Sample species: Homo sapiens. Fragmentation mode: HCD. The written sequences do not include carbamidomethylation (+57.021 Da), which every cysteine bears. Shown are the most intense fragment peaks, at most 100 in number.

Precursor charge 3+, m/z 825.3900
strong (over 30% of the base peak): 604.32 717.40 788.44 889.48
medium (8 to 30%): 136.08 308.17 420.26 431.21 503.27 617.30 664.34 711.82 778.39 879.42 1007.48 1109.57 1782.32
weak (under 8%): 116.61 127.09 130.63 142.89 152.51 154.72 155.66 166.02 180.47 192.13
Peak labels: 889.48 [y8] | 788.44 [y7] | 604.32 [y5] | 717.40 [y6] | 503.27 [y4] | 1109.57 [y10] | 664.34 [b7] | 778.39 [b8] | 879.42 [b9] | 1007.48 [b10] | 136.08 [imm Y] | 431.21 [b9-H2O²⁺] | 711.82 [b14²⁺] | 308.17 [b3]
Assignment: VAHGAEVNTQDENGYTALTWAAR - strong
Modified residues: none | Formula: C106H160N32O37 | Calculated monoisotopic mass: 2473.1622 Da | Precursor mass error: -5.7 ppm | Bonds covered: 12 of 22 | From protein: Ankyrin repeat, SAM and basic leucine zipper domain-containing protein 1 (ASZ1, Q8WWH4) | Order taken from the database: V1-H3, G4-V7, D11-N13, W20-R23